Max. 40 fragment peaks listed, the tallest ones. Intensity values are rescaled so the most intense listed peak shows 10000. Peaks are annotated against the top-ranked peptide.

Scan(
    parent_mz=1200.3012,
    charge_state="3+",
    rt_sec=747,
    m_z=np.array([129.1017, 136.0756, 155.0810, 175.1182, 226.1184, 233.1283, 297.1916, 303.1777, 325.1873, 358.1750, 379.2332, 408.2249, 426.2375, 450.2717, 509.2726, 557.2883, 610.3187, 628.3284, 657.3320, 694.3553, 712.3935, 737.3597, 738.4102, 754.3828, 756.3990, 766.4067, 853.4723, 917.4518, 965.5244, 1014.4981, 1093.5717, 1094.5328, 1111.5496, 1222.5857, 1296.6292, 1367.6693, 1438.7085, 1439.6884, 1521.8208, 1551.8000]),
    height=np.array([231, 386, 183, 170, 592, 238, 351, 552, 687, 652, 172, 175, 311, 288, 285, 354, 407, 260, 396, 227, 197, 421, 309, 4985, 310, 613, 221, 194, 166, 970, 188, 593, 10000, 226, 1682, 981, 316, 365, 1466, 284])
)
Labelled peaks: 175.1182 (y1) | 303.1777 (y2) | 657.3320 (y5) | 754.3828 (y6) | 917.4518 (y7) | 1014.4981 (y8) | 1111.5496 (y9) | 1296.6292 (y11) | 1367.6693 (y12) | 1438.7085 (y13) | 1551.8000 (y14) | 557.2883 (b6) | 628.3284 (b7) | 853.4723 (b9) | 1521.8208 (b17) | 737.3597 (y6-NH3) | 1094.5328 (y9-NH3) | 1222.5857 (y10-NH3) | 610.3187 (b7-H2O) | 738.4102 (b8-H2O) | 965.5244 (b22-NH3²⁺) | 155.0810 (internal-PG) | 226.1184 (internal-QP) | 297.1916 (internal-AKP) | 325.1873 (internal-PGAV) | 358.1750 (internal-PPY) | 379.2332 (internal-PPLA) | 450.2717 (internal-PPLAA) | 136.0756 (imm(Y))
Best candidate: LTVDGAAKPPLAASTGAPGAVTTLAAGQPPYPPQEQR (0.90)
Precursor mass error: +0.7 ppm | Intensity explained: 90% | Cleavages seen: 15 of 36 | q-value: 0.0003 | Order taken from the database: L1-A6, K8-P9, P10-A17, P18-T23, G27-Q28, P33-E35

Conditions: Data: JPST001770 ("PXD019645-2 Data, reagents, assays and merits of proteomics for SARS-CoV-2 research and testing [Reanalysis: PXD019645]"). enzyme=trypsin. Acquisition instrument: Orbitrap Fusion Lumos.